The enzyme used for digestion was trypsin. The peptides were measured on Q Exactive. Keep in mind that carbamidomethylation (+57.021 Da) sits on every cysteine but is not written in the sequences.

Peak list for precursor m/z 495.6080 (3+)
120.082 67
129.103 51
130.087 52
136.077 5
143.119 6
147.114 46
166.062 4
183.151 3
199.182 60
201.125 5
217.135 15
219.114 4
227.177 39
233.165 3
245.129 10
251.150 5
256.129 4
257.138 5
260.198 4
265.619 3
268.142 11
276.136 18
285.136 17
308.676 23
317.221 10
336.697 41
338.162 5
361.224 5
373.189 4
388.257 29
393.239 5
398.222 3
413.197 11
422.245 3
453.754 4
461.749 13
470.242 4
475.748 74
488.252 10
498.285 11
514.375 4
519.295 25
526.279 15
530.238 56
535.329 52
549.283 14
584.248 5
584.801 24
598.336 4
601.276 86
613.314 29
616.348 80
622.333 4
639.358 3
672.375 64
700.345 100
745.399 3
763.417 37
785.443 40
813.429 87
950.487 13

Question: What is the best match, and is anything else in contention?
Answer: (-17.03)-QRFDAVIHFAGLK
Estimated confidence: firm

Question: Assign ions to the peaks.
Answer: 120.082 -> imm F, 129.103 -> y(1)-H2O, 130.087 -> y(1)-NH3, 147.114 -> y(1), 219.114 -> internal FA, 251.150 -> internal IH, 260.198 -> y(2), 268.142 -> b(2), 276.136 -> internal FAG, 285.136 -> internal HF, 317.221 -> y(3), 336.697 -> y(6)++, 388.257 -> y(4), 393.239 -> y(7)++, 398.222 -> internal IHF, 413.197 -> internal HFAG, 475.748 -> b(8)++, 530.238 -> b(4), 535.329 -> y(5), 549.283 -> b(9)++, 584.248 -> b(5)-NH3, 584.801 -> b(10)++, 601.276 -> b(5), 613.314 -> b(11)++, 700.345 -> b(6), 813.429 -> b(7), 950.487 -> b(8)